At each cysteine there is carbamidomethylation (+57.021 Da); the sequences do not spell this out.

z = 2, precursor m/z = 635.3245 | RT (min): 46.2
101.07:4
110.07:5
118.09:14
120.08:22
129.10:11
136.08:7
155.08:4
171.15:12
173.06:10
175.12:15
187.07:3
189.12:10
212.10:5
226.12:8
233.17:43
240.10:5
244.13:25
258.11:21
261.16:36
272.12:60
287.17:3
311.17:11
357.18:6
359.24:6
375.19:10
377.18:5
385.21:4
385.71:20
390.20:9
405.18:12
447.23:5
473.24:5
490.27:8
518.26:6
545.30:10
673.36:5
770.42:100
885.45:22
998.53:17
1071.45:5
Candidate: DGVLDPQGEAIR, firm
Molecular formula: C53H88N16O20 | Share of listed intensity explained: 57% | Backbone bonds with an ion: 8 of 11 | Source protein: Phosphoribosylformylglycinamidine synthase subunit PurS (purS, A1B600) | Organism: Paracoccus denitrificans
Fragment annotation:
101.07:4 <imm Q>
110.07:5 <unknown>
118.09:14 <unknown>
120.08:22 <unknown>
129.10:11 <unknown>
136.08:7 <unknown>
155.08:4 <unknown>
171.15:12 <unknown>
173.06:10 <b_2>
175.12:15 <y_1>
187.07:3 <int(GE)>
189.12:10 <unknown>
212.10:5 <unknown>
226.12:8 <int(PQ)>
233.17:43 <unknown>
240.10:5 <int(GEA-H2O)>
244.13:25 <a_3>
258.11:21 <int(GEA)>
261.16:36 <unknown>
272.12:60 <b_3>
287.17:3 <unknown>
311.17:11 <unknown>
357.18:6 <unknown>
359.24:6 <y_3>
375.19:10 <unknown>
377.18:5 <unknown>
385.21:4 <b_4>
385.71:20 <y_7^2>
390.20:9 <unknown>
405.18:12 <unknown>
447.23:5 <unknown>
473.24:5 <unknown>
490.27:8 <unknown>
518.26:6 <unknown>
545.30:10 <y_5>
673.36:5 <y_6>
770.42:100 <y_7>
885.45:22 <y_8>
998.53:17 <y_9>
1071.45:5 <unknown>

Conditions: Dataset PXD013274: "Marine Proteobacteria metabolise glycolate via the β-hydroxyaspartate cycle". Origin (species): Paracoccus denitrificans PD1222. Recorded for this sample: strain: PD1222; material: cells; time: mid-exponential phase; extract: SDS lysate, tryptic peptides (SP3). The proteins were cleaved with trypsin. MS used: Q Exactive.